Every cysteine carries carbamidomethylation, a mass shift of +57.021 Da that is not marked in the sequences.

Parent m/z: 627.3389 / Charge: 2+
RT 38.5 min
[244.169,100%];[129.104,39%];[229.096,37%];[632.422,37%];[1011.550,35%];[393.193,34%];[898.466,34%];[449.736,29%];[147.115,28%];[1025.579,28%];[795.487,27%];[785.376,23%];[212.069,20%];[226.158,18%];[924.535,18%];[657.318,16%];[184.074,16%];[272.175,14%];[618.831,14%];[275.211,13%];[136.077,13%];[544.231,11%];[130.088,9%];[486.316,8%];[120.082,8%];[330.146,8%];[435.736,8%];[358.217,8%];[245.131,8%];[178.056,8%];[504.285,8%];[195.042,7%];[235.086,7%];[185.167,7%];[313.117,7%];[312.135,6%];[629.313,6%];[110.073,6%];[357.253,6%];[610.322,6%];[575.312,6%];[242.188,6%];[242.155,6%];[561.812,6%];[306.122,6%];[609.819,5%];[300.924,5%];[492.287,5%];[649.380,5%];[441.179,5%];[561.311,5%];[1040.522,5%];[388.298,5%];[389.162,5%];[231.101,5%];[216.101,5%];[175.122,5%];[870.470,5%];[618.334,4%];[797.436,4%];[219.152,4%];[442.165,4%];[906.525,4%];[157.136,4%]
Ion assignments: 147.115 is y1+ | 275.211 is y2+ | 388.298 is y3+ | 632.422 is y5+ | 795.487 is y6+ | 924.535 is y7+ | 1025.579 is y8+ | 229.096 is b2+ | 330.146 is b3+ | 129.104 is y1-H2O+ | 130.088 is y1-NH3+ | 906.525 is y7-H2O+ | 504.285 is y8-H2O++ | 561.311 is y9-H2O++ | 212.069 is b2-NH3+ | 312.135 is b3-H2O+ | 313.117 is b3-NH3+ | 441.179 is b4-H2O+ | 442.165 is b4-NH3+ | 618.334 is precursor-H2O++ | 618.831 is precursor-NH3++ | 358.217 is internal-PFL | 486.316 is internal-PFLK | 120.082 is immonium F | 136.077 is immonium Y | 561.812 is y9-H2O++ iso1
Top candidate: NNTEYPFLKK [0.99]
Molecular formula: C58H88N14O17
Share of listed intensity explained: 43%
Backbone bonds with an ion: 7 of 9
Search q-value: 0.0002
Protein: Aromatic acid exporter family protein (RAK27_08065, A0AAW9K2D0)
Position in protein: 172-181
Organism: Carnobacterium maltaromaticum
Measured neutral mass: 1252.663 Da

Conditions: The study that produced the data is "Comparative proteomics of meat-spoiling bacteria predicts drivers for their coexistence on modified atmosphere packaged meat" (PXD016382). Sample details: material: bacterial cells; medium: meat simulation medium; time: exponential growth phase. Digestion of the proteins employed trypsin. Run on Q Exactive HF-X, fragmented with HCD.